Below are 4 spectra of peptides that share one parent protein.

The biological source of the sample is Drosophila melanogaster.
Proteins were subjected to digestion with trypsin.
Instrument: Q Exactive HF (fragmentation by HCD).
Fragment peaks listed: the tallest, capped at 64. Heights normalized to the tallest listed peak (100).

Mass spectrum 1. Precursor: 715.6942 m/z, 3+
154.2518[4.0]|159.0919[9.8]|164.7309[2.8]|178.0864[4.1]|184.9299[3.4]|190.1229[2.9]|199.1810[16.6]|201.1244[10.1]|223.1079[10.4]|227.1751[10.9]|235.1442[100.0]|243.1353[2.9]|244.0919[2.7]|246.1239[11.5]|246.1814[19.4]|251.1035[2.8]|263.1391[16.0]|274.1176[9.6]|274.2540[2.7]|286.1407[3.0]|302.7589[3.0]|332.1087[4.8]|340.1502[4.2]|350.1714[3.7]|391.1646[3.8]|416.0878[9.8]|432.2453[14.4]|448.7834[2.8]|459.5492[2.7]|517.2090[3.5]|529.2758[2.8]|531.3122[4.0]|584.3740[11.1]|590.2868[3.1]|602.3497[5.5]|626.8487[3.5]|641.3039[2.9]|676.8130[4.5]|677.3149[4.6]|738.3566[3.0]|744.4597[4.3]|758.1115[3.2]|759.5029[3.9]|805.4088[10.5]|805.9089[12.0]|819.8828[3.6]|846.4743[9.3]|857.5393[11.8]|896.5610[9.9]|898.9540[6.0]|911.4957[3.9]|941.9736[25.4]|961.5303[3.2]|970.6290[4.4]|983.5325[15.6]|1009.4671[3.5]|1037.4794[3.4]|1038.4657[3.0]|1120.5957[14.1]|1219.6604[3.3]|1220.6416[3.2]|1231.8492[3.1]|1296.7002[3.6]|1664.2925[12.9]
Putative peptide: YVSWNEFVHHMLAVGEVK, 99%
Fragment matches: 159.0919 imm W | 235.1442 a2 | 244.0919 int NE | 246.1239 int SW-CO | 246.1814 y2 | 263.1391 b2 | 274.1176 int SW | 286.1407 int VGE | 350.1714 b3 | 432.2453 y4 | 531.3122 y5 | 602.3497 y6 | 805.4088 y14²⁺ | 805.9089 y14²⁺ isotope | 846.4743 y8 | 941.9736 y16²⁺ | 983.5325 y9 | 1120.5957 y10 | 1219.6604 y11

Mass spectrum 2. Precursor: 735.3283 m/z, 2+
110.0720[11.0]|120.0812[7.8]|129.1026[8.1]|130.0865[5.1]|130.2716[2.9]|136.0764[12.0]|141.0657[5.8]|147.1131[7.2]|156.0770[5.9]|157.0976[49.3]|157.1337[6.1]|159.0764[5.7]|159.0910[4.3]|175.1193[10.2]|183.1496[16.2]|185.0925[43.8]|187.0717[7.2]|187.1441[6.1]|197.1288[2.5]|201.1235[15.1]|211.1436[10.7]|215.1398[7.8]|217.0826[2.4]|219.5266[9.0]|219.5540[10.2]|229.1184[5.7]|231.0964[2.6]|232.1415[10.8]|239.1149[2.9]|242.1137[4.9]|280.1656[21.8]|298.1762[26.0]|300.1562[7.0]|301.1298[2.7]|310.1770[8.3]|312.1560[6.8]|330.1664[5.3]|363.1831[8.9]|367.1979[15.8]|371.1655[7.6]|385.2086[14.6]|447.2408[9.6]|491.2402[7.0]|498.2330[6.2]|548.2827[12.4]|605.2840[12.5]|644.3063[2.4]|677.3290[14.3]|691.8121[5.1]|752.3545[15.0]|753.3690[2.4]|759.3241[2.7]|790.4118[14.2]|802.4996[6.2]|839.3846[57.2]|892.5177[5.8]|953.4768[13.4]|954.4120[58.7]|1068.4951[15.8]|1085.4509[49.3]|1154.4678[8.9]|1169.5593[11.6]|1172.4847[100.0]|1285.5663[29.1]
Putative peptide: SPLSMDSFNQMGR, 99%
Fragment matches: 120.0812 imm F | 157.0976 a2 | 175.1193 y1 | 183.1496 int PL-CO | 185.0925 b2 | 201.1235 int LS | 211.1436 int PL | 232.1415 y2 | 280.1656 b3-H2O | 298.1762 b3 | 363.1831 y3 | 367.1979 b4-H2O | 385.2086 b4 | 491.2402 y4 | 605.2840 y5 | 691.8121 y12²⁺ | 752.3545 y6 | 839.3846 y7 | 954.4120 y8 | 1085.4509 y9 | 1154.4678 y10-H2O | 1172.4847 y10 | 1285.5663 y11

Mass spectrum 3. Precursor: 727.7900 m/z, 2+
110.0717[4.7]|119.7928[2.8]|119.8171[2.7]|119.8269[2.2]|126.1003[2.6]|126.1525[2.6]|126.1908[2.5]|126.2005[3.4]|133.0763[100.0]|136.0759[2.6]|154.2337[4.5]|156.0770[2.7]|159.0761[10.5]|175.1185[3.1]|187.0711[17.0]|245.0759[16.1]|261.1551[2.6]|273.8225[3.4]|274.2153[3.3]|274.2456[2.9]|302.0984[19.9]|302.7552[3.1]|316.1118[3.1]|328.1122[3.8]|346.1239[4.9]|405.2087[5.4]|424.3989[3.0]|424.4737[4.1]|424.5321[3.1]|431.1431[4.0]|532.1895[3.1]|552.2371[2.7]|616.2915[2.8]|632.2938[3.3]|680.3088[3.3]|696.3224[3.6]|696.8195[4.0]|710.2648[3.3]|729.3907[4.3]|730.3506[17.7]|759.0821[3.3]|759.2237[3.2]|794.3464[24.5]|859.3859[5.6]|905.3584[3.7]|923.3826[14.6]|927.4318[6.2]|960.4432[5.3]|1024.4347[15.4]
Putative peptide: DADETEGGGAM(ox)GSGGK, 99%
Fragment matches: 159.0761 a2 | 187.0711 b2 | 261.1551 y3 | 302.0984 b3 | 316.1118 int ADE | 328.1122 int DET-H2O | 346.1239 int DET | 405.2087 y5 | 431.1431 b4 | 532.1895 b5 | 680.3088 y8 | 730.3506 y10-CH4SO | 794.3464 y10 | 859.3859 y11-CH4SO | 923.3826 y11 | 960.4432 y12-CH4SO | 1024.4347 y12

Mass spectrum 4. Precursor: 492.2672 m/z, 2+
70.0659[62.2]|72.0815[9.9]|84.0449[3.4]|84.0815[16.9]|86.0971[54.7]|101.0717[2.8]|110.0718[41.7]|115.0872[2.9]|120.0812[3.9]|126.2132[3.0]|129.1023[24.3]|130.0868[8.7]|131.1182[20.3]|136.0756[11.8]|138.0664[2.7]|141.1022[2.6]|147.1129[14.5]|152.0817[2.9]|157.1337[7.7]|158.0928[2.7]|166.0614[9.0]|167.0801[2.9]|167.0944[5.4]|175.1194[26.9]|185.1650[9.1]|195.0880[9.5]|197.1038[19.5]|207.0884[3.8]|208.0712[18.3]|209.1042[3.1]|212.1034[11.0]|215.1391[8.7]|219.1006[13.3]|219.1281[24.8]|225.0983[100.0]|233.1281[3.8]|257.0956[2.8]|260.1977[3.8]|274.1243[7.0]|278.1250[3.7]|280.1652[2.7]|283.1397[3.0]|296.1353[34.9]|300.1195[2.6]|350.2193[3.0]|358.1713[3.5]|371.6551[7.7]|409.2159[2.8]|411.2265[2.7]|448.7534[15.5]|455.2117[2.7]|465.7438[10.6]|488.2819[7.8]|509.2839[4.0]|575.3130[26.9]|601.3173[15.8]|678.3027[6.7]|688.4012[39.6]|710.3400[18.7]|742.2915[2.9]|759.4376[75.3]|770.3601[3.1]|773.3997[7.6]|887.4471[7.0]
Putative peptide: SHALSLAER, 99%
Fragment matches: 84.0449 imm E-H2O | 86.0971 imm L/I | 110.0718 imm H | 158.0928 y1-NH3 | 175.1194 y1 | 197.1038 a2 | 207.0884 b2-H2O | 209.1042 int HA | 225.0983 b2 | 278.1250 b3-H2O | 296.1353 b3 | 358.1713 y3-NH3 | 409.2159 b4 | 448.7534 y8²⁺ | 488.2819 y4 | 575.3130 y5 | 688.4012 y6 | 759.4376 y7

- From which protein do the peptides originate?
  EG:100G10.7 protein (Spg7, O76867).

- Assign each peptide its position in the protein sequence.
  YVSWNEFVHHMLAVGEVK (200-217), SPLSMDSFNQMGR (311-323), SHALSLAER (594-602), DADETEGGGAMGSGGK (712-727).

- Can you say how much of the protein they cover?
  56 of 819 residues (7%).